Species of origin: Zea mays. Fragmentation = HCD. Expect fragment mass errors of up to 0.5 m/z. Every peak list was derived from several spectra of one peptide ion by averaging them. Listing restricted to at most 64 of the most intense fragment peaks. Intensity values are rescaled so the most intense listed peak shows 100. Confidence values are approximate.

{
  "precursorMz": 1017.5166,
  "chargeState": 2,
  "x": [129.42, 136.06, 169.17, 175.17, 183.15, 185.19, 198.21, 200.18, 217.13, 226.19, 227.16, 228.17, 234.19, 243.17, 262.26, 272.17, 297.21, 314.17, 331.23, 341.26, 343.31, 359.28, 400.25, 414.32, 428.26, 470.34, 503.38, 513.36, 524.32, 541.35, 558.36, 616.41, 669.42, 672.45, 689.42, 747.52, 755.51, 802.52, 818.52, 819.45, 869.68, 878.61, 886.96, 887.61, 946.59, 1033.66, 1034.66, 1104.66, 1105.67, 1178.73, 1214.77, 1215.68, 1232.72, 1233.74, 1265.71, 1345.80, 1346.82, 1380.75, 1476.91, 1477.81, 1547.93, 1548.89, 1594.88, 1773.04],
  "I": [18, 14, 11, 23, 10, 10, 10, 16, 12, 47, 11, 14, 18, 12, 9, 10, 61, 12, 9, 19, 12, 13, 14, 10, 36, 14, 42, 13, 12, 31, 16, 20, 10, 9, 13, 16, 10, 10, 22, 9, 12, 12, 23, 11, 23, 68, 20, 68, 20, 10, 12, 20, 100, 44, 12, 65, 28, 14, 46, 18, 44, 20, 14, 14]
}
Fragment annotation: 175.17 y(1) +R, 503.38 y(4) +SLQ, 616.41 y(5) +I, 747.52 y(6) +M, 818.52 y(7) +A, 946.59 y(8) +Q, 1033.66 y(9) +S, 1104.66 y(10) +A, 1232.72 y(11) +Q, 1345.80 y(12) +I, 1476.91 y(13) +M, 1547.93 y(14) +A, 1773.04 y(16) +PQ, 886.96 y(16)(2+), 262.26 b(2) +NF, 359.28 b(3) +P, 558.36 b(5) +QA, 689.42 b(6) +M, 802.52 b(7) +I, 1214.77 y(11)-18, 1215.68 y(11)-17, 341.26 b(3)-18, 470.34 b(4)-17, 541.35 b(5)-17, 672.45 b(6)-17, 234.19 a(2), 331.23 a(3), 819.45 y(7)+i, 1034.66 y(9)+i, 1105.67 y(10)+i, 1233.74 y(11)+i, 1346.82 y(12)+i, 1477.81 y(13)+i, 1548.89 y(14)+i
Call: NFPQAMIQASQAMISLQR
Match confidence: very high
Matched intensity: 66%